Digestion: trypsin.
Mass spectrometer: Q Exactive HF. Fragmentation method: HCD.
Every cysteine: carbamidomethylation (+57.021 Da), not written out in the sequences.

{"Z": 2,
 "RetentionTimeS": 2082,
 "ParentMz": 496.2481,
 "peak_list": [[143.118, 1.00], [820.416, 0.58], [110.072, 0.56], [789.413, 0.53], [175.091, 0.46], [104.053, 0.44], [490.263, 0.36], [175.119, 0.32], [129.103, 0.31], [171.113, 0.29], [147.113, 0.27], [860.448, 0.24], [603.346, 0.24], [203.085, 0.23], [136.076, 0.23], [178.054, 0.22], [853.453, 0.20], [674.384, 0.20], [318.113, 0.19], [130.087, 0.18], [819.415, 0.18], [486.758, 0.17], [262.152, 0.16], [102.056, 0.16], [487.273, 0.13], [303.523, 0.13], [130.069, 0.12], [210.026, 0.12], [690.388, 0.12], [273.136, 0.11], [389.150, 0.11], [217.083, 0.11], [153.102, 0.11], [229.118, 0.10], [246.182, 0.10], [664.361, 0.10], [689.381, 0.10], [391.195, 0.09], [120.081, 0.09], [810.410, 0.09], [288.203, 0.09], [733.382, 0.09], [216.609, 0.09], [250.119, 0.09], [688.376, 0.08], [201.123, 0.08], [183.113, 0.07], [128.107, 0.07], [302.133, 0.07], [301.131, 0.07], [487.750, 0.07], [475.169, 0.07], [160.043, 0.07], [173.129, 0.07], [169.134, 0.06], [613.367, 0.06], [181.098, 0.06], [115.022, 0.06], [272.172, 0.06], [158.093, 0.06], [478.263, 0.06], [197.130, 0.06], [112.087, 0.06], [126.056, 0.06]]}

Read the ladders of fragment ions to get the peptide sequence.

In neutral form, the 2+ precursor at m/z 496.2481 has a mass of 990.482 Da.

y ladder from the C-terminus, baseline water + proton = 19.018:
y1 175.119: +156.101 = R
y2 262.152: +87.033 = S
y3 391.195: +129.043 = E
y4 490.263: +99.068 = V
y5 603.346: +113.083 = L/I
y6 674.384: +71.038 = A
y7 789.413: +115.029 = D
y8 860.448: +71.035 = A
Beyond the last y ion, up to the whole peptide (MH+): 131.04 = M

b-ion ladder, read starting at the N-terminus, from a single proton (1.007):
b2 203.085: +202.078 = possibly A + M, or D + S, or T + T
b3 318.113: +115.028 = D
b4 389.150: +71.037 = A

Spectrum assigned to MADAIVESR (calc. 990.480 Da). The ladders do not distinguish L from I.

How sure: 0.99
Fragment matches:
102.06  immonium E
104.05  immonium M
112.09  immonium R-NH3
158.09  y1-NH3
175.09  a2
175.12  y1
203.09  b2
262.15  y2
318.11  b3
389.15  b4
391.20  y3
490.26  y4
603.35  y5
674.38  y6
789.41  y7
860.45  y8